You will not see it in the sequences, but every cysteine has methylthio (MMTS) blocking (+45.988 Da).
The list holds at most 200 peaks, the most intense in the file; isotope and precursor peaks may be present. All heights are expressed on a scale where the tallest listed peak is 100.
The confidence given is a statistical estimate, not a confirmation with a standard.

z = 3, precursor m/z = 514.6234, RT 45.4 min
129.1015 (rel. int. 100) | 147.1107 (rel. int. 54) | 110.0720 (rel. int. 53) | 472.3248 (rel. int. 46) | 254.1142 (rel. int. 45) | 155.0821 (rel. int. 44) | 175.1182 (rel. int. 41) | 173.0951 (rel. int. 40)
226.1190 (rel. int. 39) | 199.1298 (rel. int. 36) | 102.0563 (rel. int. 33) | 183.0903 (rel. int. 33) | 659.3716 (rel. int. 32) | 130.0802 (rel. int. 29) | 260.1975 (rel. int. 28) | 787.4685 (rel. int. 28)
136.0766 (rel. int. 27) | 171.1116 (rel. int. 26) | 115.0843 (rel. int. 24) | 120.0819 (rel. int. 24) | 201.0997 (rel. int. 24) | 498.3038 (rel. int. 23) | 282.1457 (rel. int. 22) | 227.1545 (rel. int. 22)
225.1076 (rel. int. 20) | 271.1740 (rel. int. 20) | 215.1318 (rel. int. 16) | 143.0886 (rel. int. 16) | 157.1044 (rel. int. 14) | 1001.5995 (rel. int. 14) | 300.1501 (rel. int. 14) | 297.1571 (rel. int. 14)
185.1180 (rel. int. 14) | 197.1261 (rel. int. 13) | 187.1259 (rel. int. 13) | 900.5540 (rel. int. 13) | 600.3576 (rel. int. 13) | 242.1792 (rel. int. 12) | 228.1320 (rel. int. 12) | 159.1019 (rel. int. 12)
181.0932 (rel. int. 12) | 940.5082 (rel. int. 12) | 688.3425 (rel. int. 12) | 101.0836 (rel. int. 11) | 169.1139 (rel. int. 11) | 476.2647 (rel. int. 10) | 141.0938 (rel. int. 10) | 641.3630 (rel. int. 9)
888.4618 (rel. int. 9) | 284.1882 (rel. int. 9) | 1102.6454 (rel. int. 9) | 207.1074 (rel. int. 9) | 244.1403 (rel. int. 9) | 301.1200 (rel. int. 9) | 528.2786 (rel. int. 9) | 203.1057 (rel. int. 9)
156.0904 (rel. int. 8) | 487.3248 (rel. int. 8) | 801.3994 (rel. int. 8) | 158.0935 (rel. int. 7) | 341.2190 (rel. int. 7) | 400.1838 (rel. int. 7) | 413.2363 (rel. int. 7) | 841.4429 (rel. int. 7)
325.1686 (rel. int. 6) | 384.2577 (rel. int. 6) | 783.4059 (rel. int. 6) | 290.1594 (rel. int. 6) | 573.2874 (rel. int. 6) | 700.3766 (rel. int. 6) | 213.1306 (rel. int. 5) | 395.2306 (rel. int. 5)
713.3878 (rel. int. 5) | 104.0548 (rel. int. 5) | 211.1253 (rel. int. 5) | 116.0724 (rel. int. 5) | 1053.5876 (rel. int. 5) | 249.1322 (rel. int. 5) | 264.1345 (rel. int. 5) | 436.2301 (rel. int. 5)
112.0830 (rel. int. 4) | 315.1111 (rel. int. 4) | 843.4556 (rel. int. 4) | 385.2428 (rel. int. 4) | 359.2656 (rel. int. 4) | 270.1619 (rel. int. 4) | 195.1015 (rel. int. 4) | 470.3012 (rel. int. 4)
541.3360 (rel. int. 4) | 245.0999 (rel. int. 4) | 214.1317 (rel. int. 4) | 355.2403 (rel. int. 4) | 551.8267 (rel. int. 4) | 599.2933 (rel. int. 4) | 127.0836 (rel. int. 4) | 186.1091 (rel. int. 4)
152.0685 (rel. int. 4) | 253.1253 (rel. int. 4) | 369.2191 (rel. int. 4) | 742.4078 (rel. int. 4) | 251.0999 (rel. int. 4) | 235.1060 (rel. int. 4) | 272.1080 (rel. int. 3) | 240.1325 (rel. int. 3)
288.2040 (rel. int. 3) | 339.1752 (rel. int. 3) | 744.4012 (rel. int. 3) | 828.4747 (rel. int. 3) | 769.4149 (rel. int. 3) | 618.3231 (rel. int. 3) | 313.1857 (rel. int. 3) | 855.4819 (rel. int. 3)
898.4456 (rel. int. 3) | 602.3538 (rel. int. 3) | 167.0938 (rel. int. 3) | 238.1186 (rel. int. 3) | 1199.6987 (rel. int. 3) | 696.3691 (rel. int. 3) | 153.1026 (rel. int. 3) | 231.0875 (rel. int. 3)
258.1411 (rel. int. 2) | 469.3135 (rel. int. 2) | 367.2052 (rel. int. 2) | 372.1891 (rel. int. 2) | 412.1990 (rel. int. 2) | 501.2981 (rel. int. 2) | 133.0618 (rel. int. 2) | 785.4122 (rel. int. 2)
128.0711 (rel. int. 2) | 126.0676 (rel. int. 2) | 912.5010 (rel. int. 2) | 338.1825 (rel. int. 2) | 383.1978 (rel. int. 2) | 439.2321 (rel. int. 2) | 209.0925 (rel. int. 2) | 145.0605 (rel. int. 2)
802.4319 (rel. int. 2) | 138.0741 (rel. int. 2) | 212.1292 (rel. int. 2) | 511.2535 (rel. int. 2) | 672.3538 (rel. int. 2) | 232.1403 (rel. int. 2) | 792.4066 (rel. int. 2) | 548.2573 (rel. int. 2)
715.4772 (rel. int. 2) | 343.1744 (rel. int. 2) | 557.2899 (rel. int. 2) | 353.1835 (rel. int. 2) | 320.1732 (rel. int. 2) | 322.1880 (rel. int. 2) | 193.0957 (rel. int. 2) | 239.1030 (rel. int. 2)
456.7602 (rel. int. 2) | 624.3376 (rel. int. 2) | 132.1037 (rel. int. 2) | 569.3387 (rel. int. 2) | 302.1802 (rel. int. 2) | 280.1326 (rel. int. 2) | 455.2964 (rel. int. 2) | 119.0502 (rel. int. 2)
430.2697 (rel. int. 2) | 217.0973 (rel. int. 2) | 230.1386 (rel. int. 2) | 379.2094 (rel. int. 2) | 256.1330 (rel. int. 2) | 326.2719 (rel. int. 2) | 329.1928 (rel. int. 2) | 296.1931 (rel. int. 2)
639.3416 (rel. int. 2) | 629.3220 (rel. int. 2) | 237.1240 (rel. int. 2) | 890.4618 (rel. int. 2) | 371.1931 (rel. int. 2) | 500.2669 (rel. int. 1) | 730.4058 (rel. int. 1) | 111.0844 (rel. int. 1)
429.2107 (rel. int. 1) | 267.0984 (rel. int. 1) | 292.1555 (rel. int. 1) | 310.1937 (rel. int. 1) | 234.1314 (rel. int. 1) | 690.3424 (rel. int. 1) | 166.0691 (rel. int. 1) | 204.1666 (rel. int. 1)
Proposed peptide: EAAAPTTLKGDQVLK - near certain
Molecular formula: C67H116N18O23 | Error: +1.5 ppm | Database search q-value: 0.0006 | Precursor neutral mass: 1540.848 Da
Fragment matches:
- 102.0563: a1
- 129.1015: y1-H2O
- 147.1107: y1
- 173.0951: a2
- 240.1325: AAP internal
- 254.1142: b3-H2O
- 260.1975: y2
- 341.2190: QVL internal
- 359.2656: y3
- 371.1931: APTT internal
- 400.1838: GDQV internal
- 429.2107: KGDQ internal
- 469.3135: y4-H2O
- 470.3012: y4-NH3
- 487.3248: y4
- 501.2981: y9 2+
- 528.2786: b11 2+
- 541.3360: PTTLK internal
- 551.8267: y10 2+
- 600.3576: y11 2+
- 602.3538: y5
- 641.3630: y6-H2O
- 659.3716: y6
- 787.4685: y7
- 900.5540: y8
- 940.5082: b10
- 1001.5995: y9
- 1102.6454: y10
- 1199.6987: y11
Further peaks fit a co-eluting peptide: HSLPDGLMR/2 at m/z 513.26, with y1 175.1182, b3 338.1825, y4 476.2647, y6 688.3425, y8 888.4618

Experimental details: The material is from Solanum tuberosum. Lyophilized tuber tissue solubilized in ammonium bicarbonate/SDS, acetone precipitated, Lys-C and trypsin digested; nanoACQUITY BEH C18 nano-LC (5-35% acetonitrile, 180 min) coupled to Q Exactive, data-dependent MS/MS. Conditions of this sample: material: tuber tissue. The sample was digested using trypsin. Measured on Q Exactive.